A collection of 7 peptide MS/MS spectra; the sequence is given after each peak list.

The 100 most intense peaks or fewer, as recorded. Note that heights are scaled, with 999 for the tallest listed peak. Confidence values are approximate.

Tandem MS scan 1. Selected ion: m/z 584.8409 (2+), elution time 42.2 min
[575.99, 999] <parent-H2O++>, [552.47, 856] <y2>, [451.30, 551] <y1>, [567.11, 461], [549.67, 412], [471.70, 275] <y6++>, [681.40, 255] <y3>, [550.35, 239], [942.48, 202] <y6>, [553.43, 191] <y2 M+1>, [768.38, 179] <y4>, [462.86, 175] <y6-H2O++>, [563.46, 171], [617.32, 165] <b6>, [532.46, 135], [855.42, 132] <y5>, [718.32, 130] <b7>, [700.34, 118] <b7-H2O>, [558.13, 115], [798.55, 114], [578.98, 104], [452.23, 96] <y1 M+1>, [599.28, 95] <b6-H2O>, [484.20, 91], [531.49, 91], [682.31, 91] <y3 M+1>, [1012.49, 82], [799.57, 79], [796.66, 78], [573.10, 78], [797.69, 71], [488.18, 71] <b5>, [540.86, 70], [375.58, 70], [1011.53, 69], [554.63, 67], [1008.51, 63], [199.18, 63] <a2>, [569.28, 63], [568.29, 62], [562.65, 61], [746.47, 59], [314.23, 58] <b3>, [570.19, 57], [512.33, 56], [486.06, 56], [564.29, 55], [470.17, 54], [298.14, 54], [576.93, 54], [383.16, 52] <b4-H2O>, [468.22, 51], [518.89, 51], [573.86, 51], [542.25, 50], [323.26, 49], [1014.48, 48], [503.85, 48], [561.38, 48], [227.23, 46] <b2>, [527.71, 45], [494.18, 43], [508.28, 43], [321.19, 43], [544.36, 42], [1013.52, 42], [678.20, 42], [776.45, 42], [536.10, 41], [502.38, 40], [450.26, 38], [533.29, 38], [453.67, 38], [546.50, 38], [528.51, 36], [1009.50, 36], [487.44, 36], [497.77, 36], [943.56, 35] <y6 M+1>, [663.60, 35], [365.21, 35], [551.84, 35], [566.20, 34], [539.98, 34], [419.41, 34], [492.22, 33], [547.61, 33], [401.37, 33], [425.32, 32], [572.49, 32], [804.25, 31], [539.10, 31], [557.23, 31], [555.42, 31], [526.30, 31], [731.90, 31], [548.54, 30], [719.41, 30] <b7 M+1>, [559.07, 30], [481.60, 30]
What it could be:
1) LLSSSETK(+304.21)	99%
Theoretical neutral mass: 1167.6672 Da
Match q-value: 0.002

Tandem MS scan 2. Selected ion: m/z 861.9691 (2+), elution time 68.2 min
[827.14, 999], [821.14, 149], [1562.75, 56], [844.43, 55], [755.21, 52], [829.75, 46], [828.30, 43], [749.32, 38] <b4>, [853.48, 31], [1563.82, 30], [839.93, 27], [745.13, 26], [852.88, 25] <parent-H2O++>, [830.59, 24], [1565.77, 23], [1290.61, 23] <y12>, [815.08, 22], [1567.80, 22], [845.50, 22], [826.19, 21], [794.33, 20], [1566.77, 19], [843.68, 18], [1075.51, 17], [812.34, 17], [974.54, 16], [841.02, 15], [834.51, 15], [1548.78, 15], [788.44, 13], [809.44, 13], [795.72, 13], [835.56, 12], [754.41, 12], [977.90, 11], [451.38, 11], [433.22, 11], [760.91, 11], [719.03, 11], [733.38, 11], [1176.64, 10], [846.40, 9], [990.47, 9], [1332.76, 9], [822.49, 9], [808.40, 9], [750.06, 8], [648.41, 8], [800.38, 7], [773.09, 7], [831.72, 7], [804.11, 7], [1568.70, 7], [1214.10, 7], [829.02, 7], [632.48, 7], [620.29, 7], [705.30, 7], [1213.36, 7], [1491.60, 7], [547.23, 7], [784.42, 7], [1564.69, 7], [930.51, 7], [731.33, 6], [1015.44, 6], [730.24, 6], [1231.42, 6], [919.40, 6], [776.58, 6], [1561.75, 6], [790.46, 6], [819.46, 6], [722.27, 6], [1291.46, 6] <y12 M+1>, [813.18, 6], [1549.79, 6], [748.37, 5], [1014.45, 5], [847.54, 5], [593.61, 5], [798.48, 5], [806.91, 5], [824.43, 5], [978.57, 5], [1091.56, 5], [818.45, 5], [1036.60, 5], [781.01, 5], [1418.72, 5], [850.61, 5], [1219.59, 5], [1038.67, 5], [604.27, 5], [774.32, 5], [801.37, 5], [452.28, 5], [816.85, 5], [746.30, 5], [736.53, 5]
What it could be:
1) (+304.21)-QNTTLGATQLSER	85%
2) something else	15%
Theoretical neutral mass: 1721.9233 Da
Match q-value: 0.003

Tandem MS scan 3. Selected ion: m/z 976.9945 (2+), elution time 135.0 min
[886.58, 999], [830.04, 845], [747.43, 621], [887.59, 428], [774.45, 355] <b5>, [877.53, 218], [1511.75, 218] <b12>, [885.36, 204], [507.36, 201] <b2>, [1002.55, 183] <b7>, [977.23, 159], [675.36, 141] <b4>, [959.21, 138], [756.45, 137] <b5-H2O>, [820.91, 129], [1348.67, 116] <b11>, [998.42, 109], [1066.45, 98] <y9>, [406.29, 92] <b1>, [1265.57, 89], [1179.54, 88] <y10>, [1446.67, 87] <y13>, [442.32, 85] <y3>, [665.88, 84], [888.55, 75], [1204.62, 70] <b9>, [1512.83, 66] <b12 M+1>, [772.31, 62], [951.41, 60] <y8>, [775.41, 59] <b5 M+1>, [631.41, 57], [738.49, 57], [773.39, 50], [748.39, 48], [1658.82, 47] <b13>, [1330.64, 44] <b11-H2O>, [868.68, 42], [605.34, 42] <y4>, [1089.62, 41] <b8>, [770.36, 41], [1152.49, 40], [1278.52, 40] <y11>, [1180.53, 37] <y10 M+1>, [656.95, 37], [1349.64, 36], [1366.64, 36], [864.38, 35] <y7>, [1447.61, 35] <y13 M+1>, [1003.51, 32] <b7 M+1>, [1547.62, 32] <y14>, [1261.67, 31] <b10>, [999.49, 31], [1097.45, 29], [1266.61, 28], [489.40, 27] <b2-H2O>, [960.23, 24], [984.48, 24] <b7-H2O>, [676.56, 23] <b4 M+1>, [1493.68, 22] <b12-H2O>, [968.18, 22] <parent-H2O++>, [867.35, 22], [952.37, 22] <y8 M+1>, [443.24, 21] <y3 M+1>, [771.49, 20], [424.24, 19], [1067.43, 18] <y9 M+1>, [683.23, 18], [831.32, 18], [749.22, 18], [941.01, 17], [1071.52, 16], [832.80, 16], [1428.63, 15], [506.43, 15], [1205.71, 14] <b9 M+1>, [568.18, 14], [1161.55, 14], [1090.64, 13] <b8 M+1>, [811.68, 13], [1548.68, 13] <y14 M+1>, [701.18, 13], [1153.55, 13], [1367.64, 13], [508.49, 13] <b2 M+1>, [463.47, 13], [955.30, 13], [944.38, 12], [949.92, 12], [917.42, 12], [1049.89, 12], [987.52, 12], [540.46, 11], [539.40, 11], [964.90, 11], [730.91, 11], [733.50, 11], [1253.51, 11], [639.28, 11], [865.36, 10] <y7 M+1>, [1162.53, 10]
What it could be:
1) (+304.21)-TTPAVLDSDGSYFLY	99%
Theoretical neutral mass: 1951.9740 Da
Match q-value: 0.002

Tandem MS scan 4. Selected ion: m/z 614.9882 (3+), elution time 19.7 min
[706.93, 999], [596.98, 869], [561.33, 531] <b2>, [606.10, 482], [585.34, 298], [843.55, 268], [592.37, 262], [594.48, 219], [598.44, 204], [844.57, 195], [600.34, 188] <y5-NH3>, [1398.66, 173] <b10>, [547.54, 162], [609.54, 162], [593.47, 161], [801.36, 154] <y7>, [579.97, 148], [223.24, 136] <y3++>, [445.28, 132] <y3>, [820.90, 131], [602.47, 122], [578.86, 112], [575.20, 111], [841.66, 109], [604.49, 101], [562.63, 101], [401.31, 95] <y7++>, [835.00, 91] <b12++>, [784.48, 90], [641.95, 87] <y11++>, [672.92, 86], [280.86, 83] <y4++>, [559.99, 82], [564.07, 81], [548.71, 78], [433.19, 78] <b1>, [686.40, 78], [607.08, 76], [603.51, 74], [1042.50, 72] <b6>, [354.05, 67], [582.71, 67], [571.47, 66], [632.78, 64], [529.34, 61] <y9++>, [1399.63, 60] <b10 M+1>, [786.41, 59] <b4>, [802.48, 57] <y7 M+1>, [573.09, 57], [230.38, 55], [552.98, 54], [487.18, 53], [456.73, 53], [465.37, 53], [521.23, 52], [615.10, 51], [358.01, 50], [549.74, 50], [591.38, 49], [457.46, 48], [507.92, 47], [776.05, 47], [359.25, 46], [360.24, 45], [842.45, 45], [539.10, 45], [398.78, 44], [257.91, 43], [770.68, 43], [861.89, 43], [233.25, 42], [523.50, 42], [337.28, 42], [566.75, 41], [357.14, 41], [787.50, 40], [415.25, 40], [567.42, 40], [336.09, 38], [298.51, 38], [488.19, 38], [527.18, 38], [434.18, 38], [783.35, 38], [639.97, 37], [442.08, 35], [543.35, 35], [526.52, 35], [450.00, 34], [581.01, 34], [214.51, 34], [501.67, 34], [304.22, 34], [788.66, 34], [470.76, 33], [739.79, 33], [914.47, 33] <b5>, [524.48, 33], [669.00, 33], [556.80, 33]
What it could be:
1) (+304.21)-QQPQQQPSGN(+0.98)NRR	98%
Theoretical neutral mass: 1841.9417 Da
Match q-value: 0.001

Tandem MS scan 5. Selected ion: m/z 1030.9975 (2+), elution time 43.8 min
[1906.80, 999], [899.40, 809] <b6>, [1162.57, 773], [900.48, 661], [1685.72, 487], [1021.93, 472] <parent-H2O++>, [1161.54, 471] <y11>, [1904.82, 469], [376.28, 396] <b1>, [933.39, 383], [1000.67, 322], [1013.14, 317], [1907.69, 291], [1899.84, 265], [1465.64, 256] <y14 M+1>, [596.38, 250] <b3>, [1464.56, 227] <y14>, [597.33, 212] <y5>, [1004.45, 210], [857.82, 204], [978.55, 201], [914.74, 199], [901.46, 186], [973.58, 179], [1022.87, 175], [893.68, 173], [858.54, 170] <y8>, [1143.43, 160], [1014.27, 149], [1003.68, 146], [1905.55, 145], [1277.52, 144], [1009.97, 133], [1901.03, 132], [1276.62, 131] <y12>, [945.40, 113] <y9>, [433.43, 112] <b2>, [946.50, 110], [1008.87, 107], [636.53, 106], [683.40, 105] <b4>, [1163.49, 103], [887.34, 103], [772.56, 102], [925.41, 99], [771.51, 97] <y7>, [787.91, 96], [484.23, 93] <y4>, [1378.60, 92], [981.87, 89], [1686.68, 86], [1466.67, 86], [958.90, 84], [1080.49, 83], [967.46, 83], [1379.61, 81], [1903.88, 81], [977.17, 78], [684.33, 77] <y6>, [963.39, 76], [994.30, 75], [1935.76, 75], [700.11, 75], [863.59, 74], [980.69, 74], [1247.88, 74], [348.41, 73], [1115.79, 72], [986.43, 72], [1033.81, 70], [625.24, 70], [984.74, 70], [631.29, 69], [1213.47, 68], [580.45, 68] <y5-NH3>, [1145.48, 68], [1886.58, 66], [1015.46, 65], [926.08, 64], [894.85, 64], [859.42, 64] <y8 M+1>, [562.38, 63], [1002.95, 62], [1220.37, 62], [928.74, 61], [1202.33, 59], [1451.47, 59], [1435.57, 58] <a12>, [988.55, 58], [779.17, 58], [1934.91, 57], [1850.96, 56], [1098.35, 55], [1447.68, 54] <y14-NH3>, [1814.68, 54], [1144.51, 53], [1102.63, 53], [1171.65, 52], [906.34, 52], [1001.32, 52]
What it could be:
1) (+304.21)-AGYSTDESSSSSLHATR isolated at M+1	99%
Theoretical neutral mass: 2058.9779 Da
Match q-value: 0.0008

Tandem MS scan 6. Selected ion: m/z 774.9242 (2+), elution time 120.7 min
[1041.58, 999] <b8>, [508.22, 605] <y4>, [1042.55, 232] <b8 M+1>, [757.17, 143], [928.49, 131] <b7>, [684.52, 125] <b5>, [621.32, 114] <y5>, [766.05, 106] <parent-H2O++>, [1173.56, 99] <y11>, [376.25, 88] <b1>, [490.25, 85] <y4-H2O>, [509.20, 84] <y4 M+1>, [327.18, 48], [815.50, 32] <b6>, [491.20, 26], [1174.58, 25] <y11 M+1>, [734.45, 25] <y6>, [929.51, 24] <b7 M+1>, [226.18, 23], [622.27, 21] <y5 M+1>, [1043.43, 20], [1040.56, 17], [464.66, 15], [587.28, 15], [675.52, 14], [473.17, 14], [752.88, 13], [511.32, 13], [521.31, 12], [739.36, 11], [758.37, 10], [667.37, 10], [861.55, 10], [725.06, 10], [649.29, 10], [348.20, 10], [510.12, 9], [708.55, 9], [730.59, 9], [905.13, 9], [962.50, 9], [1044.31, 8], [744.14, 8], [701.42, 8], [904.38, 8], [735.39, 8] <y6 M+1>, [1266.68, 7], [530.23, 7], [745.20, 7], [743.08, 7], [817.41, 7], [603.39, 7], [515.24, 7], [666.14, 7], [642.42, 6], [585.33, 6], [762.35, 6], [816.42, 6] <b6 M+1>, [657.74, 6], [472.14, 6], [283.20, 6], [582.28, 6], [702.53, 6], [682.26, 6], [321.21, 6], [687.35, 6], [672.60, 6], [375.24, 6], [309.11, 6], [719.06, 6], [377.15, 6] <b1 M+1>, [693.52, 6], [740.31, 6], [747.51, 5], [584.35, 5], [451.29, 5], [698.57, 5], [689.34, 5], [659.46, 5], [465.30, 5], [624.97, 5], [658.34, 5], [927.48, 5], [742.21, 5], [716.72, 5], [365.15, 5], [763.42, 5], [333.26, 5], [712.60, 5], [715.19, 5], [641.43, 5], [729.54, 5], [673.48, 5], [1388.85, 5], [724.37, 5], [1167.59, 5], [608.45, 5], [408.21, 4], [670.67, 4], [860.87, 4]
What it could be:
1) (+304.21)-APGGPMLLPQTY	99%
Theoretical neutral mass: 1547.8342 Da
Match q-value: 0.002

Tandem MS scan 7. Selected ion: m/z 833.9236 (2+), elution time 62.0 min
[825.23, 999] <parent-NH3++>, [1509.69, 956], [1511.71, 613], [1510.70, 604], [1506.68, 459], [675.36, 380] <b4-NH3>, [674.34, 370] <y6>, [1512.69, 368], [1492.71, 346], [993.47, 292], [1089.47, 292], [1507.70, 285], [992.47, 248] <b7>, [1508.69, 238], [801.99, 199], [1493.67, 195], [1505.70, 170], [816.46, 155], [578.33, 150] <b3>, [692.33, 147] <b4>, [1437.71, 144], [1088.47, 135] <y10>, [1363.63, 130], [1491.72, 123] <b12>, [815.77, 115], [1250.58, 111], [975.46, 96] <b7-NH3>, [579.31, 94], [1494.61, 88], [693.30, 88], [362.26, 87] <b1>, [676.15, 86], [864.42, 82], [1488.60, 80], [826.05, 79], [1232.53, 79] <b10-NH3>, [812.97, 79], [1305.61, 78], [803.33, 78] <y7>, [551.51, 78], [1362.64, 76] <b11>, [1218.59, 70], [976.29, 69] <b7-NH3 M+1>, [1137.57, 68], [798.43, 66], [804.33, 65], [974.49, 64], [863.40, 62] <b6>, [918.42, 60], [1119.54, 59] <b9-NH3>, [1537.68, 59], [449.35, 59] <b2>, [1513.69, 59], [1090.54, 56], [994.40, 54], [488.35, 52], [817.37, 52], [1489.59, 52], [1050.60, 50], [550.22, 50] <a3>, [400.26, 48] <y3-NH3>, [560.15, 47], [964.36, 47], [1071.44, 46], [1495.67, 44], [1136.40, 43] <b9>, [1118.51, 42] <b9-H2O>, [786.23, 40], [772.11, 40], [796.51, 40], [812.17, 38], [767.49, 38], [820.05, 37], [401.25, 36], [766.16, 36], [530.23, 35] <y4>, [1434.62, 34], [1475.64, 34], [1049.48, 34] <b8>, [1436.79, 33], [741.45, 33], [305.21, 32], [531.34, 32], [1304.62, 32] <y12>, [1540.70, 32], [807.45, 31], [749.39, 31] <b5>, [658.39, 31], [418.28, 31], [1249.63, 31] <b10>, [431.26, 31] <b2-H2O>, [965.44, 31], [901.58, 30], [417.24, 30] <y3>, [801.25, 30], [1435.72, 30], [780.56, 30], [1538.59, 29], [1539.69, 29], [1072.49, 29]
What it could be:
1) (+304.21)-GSENGNEGSLLER isolated at M+1	85%
2) (+304.21)-GSENGN(+0.98)EGSLLER	10%
Either deamidation, or the instrument picked a heavier isotope.
Theoretical neutral mass: 1664.8290 Da
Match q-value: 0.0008

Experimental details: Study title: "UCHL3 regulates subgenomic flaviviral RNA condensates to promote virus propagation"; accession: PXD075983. Material from Homo sapiens was analysed. Sample conditions: strain: HEK293; material: streptavidin pulldown of cell lysate; extract: biotinylated proteins (BASU proximity labelling, streptavidin enrichment); mixed conditions: ZIKV sfRNA-BoxB or control RNA motif, Zika virus or mock infection. The peptides come from proteins digested with trypsin. MS/MS on Q Exactive HF, fragmentation by CID. MS2 resolution: low (0.5 m/z tolerance).